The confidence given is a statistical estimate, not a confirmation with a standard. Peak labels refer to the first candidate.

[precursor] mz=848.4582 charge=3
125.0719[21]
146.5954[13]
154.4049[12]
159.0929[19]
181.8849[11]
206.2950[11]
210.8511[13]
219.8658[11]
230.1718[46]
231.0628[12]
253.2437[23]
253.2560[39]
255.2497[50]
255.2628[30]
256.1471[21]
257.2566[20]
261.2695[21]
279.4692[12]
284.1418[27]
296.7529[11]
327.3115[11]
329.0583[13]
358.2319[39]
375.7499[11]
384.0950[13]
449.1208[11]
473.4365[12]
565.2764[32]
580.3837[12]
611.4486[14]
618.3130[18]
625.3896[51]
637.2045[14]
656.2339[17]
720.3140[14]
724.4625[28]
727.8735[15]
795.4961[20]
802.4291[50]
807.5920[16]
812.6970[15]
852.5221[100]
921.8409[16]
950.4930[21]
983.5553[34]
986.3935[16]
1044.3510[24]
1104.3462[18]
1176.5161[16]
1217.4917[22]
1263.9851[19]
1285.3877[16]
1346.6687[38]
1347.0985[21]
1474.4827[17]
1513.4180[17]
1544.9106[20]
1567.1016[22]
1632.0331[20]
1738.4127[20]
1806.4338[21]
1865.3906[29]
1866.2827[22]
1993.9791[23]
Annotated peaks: 159.09 [W immonium], 230.17 [cleaved tag], 358.23 [b1+], 625.39 [b4+], 724.46 [b5+], 795.50 [b6+], 802.43 [y7+], 852.52 [b7+], 983.56 [b8+], 1346.67 [y11+]
Match: (tmt)-QPIGVAGMITPWNFPNAMITR
Match confidence: 0.90
Modifications: a TMT 6/10/11-plex tag on the N-terminus
Chemical formula: C113[13C]4H184N29[15N]O29S2
Theoretical neutral mass: 2542.3391 Da
Matched intensity: 30%
Bonds covered: 8 of 20
Precursor neutral mass: 2542.353 Da

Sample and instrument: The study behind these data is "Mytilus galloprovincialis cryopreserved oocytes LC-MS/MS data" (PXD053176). Species sampled: Mytilus galloprovincialis. The sample: material: oocytes; multiplexed conditions: seawater control, DMSO 1.5 M, ethylene glycol 1.5 M, each cryoprotectant with flash freezing or monitored slow freezing; fraction: 8. The protease here was trypsin. The instrument used was LTQ Orbitrap Elite.